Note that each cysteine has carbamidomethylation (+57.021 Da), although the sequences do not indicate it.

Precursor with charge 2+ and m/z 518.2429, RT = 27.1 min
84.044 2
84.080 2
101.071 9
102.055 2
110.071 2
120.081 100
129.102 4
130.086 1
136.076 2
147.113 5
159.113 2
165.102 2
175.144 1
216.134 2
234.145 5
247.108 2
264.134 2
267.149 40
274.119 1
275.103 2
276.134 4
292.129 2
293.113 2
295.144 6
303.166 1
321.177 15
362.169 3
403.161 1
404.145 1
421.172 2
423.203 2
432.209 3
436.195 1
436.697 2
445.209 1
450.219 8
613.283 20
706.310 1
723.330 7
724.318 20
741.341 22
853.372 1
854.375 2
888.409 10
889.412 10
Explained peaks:
mz,ion
84.044,imm E-H2O
84.080,imm K-NH3
101.071,imm Q
102.055,imm E
120.081,imm F
129.102,y1-H2O
130.086,y1-NH3
136.076,imm Y
147.113,y1
216.134,y2-H2O
234.145,y2
264.134,internal-QY-CO
267.149,a2
275.103,internal-YE-H2O
276.134,internal-FQ
292.129,internal-QY
293.113,internal-YE
295.144,b2
303.166,y3-H2O
321.177,y3
362.169,y6-H2O^2
403.161,internal-QYE-H2O
421.172,internal-QYE
423.203,b3
432.209,y4-H2O
436.195,y7-NH3^2
436.697,y7-NH3^2 M+1
450.219,y4
613.283,y5
723.330,y6-H2O
724.318,y6-NH3
741.341,y6
888.409,y7
889.412,y7 M+1
Call: FFQYESSK, probability 99%
Formula: C49H66N10O15; Cleavages seen: 7 of 7; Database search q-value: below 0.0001; Precursor neutral mass: 1034.471 Da; Order not fixed by the main ion series: none

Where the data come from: Source species: Prevotella intermedia ATCC 25611 = DSM 20706. The sample: strain: ATCC 25611. Digested with trypsin. The data come from Orbitrap Fusion Lumos.